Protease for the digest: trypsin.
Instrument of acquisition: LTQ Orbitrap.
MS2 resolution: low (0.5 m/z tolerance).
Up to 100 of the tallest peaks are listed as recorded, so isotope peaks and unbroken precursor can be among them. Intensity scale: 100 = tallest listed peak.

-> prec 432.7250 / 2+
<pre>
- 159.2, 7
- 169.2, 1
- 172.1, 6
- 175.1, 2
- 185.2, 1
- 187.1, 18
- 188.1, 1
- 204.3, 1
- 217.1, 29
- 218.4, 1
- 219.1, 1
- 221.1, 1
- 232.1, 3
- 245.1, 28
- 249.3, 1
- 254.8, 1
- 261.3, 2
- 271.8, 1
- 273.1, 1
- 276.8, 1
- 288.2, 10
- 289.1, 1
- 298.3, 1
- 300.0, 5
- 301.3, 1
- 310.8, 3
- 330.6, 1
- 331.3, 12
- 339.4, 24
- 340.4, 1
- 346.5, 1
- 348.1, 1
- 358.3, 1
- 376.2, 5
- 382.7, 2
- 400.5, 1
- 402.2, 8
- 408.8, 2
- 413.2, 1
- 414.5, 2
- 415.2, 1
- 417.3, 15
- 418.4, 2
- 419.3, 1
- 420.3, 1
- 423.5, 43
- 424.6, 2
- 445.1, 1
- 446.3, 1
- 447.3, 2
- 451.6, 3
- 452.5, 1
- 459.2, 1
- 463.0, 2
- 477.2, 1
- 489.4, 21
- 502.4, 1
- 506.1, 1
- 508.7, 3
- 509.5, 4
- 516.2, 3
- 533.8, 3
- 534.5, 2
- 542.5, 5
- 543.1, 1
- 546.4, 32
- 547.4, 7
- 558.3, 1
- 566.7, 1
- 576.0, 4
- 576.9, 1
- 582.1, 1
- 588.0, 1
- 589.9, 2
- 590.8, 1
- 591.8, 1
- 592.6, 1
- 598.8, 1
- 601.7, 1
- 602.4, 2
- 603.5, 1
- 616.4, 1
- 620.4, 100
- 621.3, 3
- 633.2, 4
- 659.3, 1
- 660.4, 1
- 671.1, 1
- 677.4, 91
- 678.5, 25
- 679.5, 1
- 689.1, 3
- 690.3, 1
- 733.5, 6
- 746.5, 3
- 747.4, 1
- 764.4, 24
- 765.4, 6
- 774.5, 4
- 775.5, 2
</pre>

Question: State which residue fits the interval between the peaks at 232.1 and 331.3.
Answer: They sit 99.2 apart, and that matches valine (V) (residue mass 99.1).

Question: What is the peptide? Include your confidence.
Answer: MIMSAVGR
Confidence: 0.99

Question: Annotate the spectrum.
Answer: 175.1 y1, 232.1 y2, 331.3 y3, 402.2 y4, 489.4 y5, 620.4 y6, 310.8 y6++, 733.5 y7, 245.1 b2, 376.2 b3, 534.5 b5, 516.2 b5-H2O, 217.1 a2, 423.5 precursor-H2O++, 621.3 y6 M+1

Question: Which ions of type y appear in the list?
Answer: y1, y2, y3, y4, y5, y6 and y7.

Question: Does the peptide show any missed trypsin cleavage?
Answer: There are none.